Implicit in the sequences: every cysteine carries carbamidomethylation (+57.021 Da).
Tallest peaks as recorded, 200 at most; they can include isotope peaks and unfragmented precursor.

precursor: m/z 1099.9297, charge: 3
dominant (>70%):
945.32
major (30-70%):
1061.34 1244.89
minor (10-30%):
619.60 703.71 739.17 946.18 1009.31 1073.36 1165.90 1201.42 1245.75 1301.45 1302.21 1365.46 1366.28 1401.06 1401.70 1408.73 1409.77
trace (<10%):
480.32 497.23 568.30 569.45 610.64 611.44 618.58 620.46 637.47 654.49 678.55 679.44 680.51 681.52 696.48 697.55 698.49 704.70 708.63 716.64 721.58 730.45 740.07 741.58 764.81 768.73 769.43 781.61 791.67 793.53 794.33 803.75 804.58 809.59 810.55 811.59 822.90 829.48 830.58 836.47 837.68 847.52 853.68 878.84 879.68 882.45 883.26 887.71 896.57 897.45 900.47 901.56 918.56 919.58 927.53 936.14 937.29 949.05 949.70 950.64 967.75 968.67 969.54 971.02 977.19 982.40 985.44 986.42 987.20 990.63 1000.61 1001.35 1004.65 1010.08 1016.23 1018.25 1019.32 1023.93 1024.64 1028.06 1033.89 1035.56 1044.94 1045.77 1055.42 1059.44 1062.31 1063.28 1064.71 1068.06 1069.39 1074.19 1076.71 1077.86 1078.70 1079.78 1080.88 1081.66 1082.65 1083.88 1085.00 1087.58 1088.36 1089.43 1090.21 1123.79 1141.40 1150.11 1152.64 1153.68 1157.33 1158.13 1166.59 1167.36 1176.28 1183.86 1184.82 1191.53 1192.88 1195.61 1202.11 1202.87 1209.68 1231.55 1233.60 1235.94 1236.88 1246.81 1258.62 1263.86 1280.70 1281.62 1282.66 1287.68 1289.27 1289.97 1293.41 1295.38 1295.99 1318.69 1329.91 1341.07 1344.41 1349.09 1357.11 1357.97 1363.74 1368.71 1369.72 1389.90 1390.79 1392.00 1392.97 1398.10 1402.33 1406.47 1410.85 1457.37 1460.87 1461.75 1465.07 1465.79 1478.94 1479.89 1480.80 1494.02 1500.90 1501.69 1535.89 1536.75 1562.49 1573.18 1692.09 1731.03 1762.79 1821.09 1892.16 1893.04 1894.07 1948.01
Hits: {"ILAAQAQLSAQGGAQPSVEAPAPPRPTATQLTR as its M+1 isotope": "50%", "ILAAQAQLSAQGGAQ(deam)PSVEAPAPPRPTATQLTR": "15%", "ILAAQAQLSAQGGAQPSVEAPAPPRPTATQ(deam)LTR": "10%"}
Precursor neutral mass: 3296.767 Da (M+1 peak)
Identified fragments for the leading candidate:
y18^2+ 945.32
y25^2+ 1244.89
y23^2+ 1165.90
y24^2+ 1201.42
y21^2+ 1073.36
y26^2+ 1301.45
y27^2+ 1365.46
y14^2+ 739.17
y11^2+ 619.60
y19^2+ 1009.31
b15 1408.73
b15 isotope 1409.77
y28^2+ 1401.06
y13^2+ 703.71
y29^2+ 1465.07
y15^2+ 803.75
b8 809.59
b14 1280.70
b10 967.75
b14 isotope 1281.62
b7 696.48
b12 1152.64
b20 1892.16
y31^2+ 1535.89
b12 isotope 1153.68
b13 1209.68
b7 isotope 697.55
b20 isotope 1893.04
b8 isotope 810.55

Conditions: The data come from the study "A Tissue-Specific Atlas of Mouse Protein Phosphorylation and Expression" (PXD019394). Source species: Mus musculus. Experimental condition: run type: fraction series; material: brain; extract: whole proteome, in-gel tryptic digest; fraction: 9. enzyme=trypsin. Peptides were fragmented with CID and the spectra were recorded on LTQ Orbitrap. Fragment tolerance: 0.5 m/z.